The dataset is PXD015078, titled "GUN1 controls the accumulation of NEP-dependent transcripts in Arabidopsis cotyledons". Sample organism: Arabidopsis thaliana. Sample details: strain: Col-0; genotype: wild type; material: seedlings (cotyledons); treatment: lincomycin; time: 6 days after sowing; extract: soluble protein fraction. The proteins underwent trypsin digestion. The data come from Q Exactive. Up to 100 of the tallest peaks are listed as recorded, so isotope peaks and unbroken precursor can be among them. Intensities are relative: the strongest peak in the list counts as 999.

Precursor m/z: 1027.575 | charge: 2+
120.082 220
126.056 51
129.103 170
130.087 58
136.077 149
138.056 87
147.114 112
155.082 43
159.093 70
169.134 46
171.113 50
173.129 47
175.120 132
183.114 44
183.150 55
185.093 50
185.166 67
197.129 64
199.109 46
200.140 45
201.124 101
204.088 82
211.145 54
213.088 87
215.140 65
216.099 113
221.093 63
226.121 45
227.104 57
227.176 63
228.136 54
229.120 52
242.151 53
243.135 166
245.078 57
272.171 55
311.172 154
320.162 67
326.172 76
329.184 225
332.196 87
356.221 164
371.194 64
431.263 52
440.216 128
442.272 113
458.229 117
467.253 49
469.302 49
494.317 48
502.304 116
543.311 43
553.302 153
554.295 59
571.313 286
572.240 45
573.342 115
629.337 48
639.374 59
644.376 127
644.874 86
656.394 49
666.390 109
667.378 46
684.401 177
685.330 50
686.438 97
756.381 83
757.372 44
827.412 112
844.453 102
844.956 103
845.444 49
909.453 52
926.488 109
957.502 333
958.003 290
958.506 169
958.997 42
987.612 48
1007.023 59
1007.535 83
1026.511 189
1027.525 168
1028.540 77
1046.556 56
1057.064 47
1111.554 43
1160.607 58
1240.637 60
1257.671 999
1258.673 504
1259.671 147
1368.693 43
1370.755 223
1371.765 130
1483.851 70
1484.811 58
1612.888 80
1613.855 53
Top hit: LSQIEIIPNC[Carbamidomethyl]SILAAVGQK
Estimated confidence: confident
Alternatives: none
Molecular formula: C90H156N24O28S; Calculated mass: 2053.1242 Da; Explained intensity: 55%; Cleavages seen: 14 of 18; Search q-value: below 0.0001; Neutral mass: 2053.135 Da
Peak labels: y1 147.114, y3 332.196, y4 431.263, y5 502.304, y6 573.342, y7 686.438, y10 1046.556, y11 1160.607, y12 1257.671, y12++ 629.337, y13 1370.755, y14 1483.851, y15 1612.888, b2 201.124, b3 329.184, b4 442.272, b5 571.313, b6 684.401, y1-H2O 129.103, y1-NH3 130.087, y12-NH3 1240.637, b2-H2O 183.114, b3-H2O 311.172, b5-H2O 553.302, b5-NH3 554.295, b6-H2O 666.390, b6-NH3 667.378, a2 173.129, int. AV 171.113, int. IP-CO 183.150, int. IP 211.145, int. IE-CO 215.140, int. SQ 216.099, int. II 227.176, int. AVG 228.136, int. QI 242.151, int. IE 243.135, int. IEI 356.221, int. QIE 371.194, int. SQIE 458.229, int. IEII 469.302, y12 iso1 1258.673, y12 iso2 1259.671, y13 iso1 1371.765